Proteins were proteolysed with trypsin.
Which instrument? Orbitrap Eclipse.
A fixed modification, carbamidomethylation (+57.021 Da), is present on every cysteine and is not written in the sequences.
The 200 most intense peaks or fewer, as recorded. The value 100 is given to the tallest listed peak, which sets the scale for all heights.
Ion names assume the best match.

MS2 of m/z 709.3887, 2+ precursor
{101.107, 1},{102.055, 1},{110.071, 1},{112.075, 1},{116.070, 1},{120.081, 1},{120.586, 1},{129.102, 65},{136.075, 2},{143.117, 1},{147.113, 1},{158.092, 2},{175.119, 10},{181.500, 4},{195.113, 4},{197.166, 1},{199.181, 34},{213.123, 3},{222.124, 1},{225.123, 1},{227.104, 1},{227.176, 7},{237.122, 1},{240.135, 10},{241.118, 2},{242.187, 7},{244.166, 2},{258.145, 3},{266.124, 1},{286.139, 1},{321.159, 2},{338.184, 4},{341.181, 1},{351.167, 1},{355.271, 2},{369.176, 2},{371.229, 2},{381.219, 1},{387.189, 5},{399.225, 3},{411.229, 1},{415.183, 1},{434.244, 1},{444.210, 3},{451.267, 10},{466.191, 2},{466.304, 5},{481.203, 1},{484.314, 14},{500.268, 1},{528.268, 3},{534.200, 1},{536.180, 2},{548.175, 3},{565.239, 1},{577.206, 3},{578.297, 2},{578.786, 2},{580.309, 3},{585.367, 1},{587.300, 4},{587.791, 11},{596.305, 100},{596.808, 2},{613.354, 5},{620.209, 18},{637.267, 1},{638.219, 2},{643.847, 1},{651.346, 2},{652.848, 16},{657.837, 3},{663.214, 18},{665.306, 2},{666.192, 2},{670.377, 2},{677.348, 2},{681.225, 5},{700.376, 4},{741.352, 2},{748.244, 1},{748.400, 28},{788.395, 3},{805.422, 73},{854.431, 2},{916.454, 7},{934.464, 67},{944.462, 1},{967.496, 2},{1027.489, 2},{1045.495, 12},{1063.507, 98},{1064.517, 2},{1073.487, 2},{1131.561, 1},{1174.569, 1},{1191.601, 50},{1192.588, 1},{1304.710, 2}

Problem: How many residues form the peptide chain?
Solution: 12 amino acid residues.

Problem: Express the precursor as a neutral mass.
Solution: 1416.763 Da, i.e. (m/z − 1.00728) × 2.

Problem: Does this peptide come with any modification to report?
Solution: No, nothing to report.

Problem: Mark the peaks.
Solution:
  175.12 y1
  338.18 y2
  451.27 y3
  580.31 y4
  651.35 y5
  748.40 y6
  805.42 y7
  934.46 y8
  1063.51 y9
  1191.60 y10
  596.31 y10++
  652.85 y11++
  227.18 b2
  355.27 b3
  484.31 b4
  613.35 b5
  670.38 b6
  158.09 y1-NH3
  321.16 y2-NH3
  434.24 y3-NH3
  788.40 y7-NH3
  916.45 y8-H2O
  1045.50 y9-H2O
  1174.57 y10-NH3
  587.30 y10-H2O++
  587.79 y10-NH3++
  643.85 y11-H2O++
  466.30 b4-H2O
  411.23 b8-NH3++
  199.18 a2
  240.14 internal KE-H2O
  242.19 internal IK
  258.15 internal KE
  369.18 internal KEE-H2O
  371.23 internal IKE
  387.19 internal KEE
  444.21 internal KEEG
  101.11 immonium K
  102.06 immonium E
  136.08 immonium Y
  596.81 y10++ isotope
  1064.52 y9 isotope

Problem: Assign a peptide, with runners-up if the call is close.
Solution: IIKEEGPAELYR
Assignment confidence: very strong, 99%

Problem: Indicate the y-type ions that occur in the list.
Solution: y1, y2, y3, y4, y5, y6, y7, y8, y9, y10 and y11.

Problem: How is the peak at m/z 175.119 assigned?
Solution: The annotation at m/z 175.119 is y1, which stands for the last residue (R), charge 1+.

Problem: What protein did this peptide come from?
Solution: Adenine nucleotide transporter bt1 (KIW84_051024, A0A9D4WKY1, Pisum sativum), residues 252 to 263.

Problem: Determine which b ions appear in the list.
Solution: b2, b3, b4, b5 and b6.